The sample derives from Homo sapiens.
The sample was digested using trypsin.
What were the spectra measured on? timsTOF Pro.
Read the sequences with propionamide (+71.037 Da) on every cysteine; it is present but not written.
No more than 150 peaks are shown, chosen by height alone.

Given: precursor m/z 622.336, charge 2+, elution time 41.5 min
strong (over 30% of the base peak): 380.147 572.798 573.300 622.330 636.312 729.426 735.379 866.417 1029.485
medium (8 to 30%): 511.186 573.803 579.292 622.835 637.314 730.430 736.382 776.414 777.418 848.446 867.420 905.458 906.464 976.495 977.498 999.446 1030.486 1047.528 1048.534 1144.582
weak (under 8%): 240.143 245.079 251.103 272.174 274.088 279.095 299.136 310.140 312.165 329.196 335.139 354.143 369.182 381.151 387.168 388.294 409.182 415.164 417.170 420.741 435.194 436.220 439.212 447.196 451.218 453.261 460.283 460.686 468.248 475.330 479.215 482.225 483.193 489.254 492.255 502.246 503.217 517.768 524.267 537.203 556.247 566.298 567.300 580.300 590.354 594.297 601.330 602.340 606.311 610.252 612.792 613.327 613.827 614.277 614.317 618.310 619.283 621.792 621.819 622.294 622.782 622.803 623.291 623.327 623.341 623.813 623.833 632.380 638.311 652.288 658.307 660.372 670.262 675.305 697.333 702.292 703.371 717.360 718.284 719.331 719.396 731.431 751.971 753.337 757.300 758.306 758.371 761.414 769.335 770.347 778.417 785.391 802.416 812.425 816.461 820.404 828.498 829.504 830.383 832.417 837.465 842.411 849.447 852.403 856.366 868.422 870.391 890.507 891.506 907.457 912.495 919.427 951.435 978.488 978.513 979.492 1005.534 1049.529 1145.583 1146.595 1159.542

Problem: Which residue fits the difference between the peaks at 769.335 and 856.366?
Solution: A gap of 87.031 fits serine (S), residue mass 87.032.

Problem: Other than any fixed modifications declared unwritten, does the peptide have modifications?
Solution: None to report.

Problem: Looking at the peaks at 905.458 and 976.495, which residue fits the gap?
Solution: The separation is 71.037, consistent with alanine (A) at residue mass 71.037.

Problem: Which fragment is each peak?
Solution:
mz,ion
388.294,y(3)
475.330,y(4)
590.354,y(5)
719.396,y(6)
776.414,y(7)
905.458,y(8)
976.495,y(9)
1047.528,y(10)
524.267,y(10) 2+
1144.582,y(11)
572.798,y(11) 2+
468.248,b(5)
769.335,b(8)
856.366,b(9)
951.435,b(10)-H2O
613.327,precursor-H2O 2+
613.827,precursor-NH3 2+
622.330,precursor 2+
573.300,y(11) 2+ 13C
573.803,y(11) 2+ 13C2
622.835,precursor 2+ 13C
623.341,precursor 2+ 13C2
777.418,y(7) 13C
778.417,y(7) 13C2
906.464,y(8) 13C
977.498,y(9) 13C
1048.534,y(10) 13C
1049.529,y(10) 13C2
1145.583,y(11) 13C
1146.595,y(11) 13C2

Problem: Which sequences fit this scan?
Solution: VPAAEGEDSLKK (99%)

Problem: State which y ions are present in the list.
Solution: y3, y4, y5, y6, y7, y8, y9, y10 and y11.